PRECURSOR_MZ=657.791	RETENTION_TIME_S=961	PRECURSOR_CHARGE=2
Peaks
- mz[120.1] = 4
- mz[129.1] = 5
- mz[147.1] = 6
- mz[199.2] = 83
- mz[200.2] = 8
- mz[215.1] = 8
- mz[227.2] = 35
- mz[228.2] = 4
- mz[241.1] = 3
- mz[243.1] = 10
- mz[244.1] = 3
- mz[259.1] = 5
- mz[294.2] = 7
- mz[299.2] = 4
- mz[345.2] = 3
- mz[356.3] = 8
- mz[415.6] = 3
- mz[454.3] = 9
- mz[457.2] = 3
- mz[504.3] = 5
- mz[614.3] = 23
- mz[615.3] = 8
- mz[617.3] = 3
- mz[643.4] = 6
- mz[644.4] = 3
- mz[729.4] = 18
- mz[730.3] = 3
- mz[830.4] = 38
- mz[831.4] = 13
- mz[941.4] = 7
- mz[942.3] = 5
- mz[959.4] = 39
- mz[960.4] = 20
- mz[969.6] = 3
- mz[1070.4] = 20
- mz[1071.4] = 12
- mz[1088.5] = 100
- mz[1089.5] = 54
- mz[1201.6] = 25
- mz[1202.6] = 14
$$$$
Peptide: ILEETDC[Carbamidomethyl]C[Carbamidomethyl]FK (almost certain)
Modifications: carbamidomethylation on C7 and carbamidomethylation on C8
Chemical formula: C55H87N13O20S2
Matched intensity: 86%
Cleavages seen: 9 of 9
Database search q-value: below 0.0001
Protein's organism: Nitrosopumilus maritimus
Residues whose order the peaks leave open: none
Ions assigned:
immonium F 120.1
y1-H2O 129.1
y1 147.1
a2 199.2
b2 227.2
y2 294.2
b3 356.3
y3 454.3
a4 457.2
y4 614.3
y4 isotope 615.3
y5 729.4
y5 isotope 730.3
y6 830.4
y6 isotope 831.4
y7-H2O 941.4
y7 959.4
y7 isotope 960.4
y8-H2O 1070.4
y8 1088.5
y8 isotope 1089.5
y9 1201.6
y9 isotope 1202.6

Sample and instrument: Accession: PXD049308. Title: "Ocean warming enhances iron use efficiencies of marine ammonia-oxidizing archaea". Source organism: Nitrosopumilus maritimus SCM1. The study asks how growth temperature and iron availability interact to shape iron requirements and iron use efficiency in the marine ammonia-oxidizing archaeon Nitrosopumilus maritimus SCM1. Cultures were grown at 23, 27 and 32 °C under low-iron (250 nM) and high-iron (1.25 µM) conditions, and whole-cell proteomes were compared. Sample details: strain: SCM1; material: whole cells; medium: trace metal clean medium with 1 mM ammonia. Protein cleavage by trypsin. Acquisition was done on Orbitrap Fusion. Low-resolution MS/MS; allow 0.5 m/z on fragment masses.